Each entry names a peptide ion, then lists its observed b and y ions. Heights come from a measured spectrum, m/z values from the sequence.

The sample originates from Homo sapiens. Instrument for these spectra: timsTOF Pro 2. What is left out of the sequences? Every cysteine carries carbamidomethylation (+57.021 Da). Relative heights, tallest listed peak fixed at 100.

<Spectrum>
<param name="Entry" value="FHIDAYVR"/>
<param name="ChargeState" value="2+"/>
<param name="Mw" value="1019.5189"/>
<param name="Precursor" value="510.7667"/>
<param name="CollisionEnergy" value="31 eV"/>
<moz>623.315 736.399 508.288 285.135 584.283 747.346 398.219 274.187 513.246 873.458 437.251</moz>
<ab>100 75 62 23 17 17 14 13 11 3 3</ab>
<annotation>"y5" "y6" "y4" "b2" "b5" "b6" "b3" "y2" "b4" "y7" "y3"</annotation>
</Spectrum>

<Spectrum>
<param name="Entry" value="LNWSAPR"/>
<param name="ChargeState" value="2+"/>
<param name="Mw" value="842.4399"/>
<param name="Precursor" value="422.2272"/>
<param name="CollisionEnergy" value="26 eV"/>
<moz>616.320 430.241 730.363 343.209 501.246 228.134 272.172 414.214</moz>
<ab>100 70 53 50 40 38 26 26</ab>
<annotation>"y5" "y4" "y6" "y3" "b4" "b2" "y2" "b3"</annotation>
</Spectrum>

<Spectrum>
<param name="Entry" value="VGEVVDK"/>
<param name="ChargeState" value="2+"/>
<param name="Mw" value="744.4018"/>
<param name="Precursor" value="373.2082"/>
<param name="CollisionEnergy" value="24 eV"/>
<moz>646.341 361.208 262.140 460.277 286.140 385.208 589.319</moz>
<ab>100 40 37 26 15 14 13</ab>
<annotation>"y6" "y3" "y2" "y4" "b3" "b4" "y5"</annotation>
</Spectrum>